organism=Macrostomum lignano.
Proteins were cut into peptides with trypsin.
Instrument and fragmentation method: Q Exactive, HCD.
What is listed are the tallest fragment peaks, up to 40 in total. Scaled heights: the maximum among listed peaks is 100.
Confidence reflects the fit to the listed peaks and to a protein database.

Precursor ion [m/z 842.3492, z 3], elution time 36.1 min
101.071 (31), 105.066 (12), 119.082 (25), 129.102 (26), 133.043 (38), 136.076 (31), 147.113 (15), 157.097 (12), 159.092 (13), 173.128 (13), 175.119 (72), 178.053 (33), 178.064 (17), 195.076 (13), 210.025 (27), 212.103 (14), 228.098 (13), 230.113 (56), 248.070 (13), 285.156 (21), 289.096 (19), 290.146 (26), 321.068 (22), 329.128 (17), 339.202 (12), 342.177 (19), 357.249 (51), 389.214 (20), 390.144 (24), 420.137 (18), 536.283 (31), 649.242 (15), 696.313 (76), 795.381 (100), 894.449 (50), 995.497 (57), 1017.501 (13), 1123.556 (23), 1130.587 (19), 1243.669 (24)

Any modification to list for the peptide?
Yes. The peptide carries the following: carbamidomethylation on C3, carbamidomethylation on C4, carbamidomethylation on C12 and carbamidomethylation on C17.

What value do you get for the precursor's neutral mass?
Neutral mass: 2524.026 Da; formula: (m/z − 1.00728) × 3.

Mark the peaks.
immonium Q (101.071); internal-VG-28 (129.102); immonium C(cam) (133.043); immonium Y (136.076); internal-VG (157.097); y1 (175.119); b2-18 (212.103); b2 (230.113); internal-QC(+57.02) (289.096); y2 (290.146); internal-C(+57.02)C(+57.02) (321.068); y3 (389.214); b3 (390.144); internal-C(+57.02)C(+57.02)V (420.137); y4 (536.283); b5 (649.242); y5 (696.313); y6 (795.381); y7 (894.449); y8 (995.497); y9 (1123.556)

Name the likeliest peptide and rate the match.
TQC(+57.02)C(+57.02)VGYDGSNC(+57.02)QTVVC(+57.02)FVDR
Match probability: 0.99

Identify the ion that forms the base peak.
The m/z 795.381 peak is y6, meaning the last 6 residues (VCFVDR), charge 1+.